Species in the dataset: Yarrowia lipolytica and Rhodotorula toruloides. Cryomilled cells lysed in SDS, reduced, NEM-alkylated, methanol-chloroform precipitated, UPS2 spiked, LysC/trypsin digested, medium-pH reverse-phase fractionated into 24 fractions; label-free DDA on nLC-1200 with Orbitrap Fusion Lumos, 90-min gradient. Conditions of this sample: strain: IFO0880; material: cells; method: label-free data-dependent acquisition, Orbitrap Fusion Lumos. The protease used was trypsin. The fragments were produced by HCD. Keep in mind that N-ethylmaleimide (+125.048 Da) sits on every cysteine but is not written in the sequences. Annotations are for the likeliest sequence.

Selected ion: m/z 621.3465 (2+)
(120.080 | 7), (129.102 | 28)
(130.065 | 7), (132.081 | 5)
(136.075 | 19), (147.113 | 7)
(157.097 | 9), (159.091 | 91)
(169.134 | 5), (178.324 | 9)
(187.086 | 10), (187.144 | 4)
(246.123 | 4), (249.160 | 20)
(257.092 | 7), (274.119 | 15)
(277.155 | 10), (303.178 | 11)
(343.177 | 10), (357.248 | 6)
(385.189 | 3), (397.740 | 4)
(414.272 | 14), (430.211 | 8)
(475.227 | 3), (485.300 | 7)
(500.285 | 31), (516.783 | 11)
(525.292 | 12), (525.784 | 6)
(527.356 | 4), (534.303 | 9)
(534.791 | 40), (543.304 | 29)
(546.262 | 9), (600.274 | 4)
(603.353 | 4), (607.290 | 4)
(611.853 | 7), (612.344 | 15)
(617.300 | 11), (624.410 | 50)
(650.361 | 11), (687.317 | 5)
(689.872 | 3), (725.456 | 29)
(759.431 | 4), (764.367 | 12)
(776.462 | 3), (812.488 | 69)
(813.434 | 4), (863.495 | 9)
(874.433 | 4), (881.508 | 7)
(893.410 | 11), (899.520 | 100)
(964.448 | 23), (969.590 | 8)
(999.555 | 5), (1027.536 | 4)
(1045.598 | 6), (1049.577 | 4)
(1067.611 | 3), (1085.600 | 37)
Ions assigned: y1 +K at 147.113; y3 +PL at 357.248; y4 +G at 414.272; y5 +L at 527.356; y6 +P at 624.410; y7 +T at 725.456; y8 +S at 812.488; y9 +S at 899.520; y10 +W at 1085.600; y10^2 at 543.304; b2 +GV at 157.097; b3 +W at 343.177; b4 +S at 430.211; y8-H2O^2 at 397.740; y9-H2O at 881.508; y10-H2O^2 at 534.303; y10-NH3^2 at 534.791; b6-H2O at 600.274; a2 at 129.102; prec-H2O^2 at 612.344; int. WS-CO at 246.123; int. WS at 274.119; immonium W at 159.091
Candidate sequences:
- GVWSSTPLGPLK (prob. 0.90)
- GVWSSTPIGPLK (prob. 0.05)
Mods: none
Formula: C58H92N14O16
Calculated monoisotopic mass: 1240.6816 Da
Error: -2.5 ppm
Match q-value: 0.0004
Measured neutral mass: 1240.678 Da
Order not shown by the fragments: G1-V2, P10-L11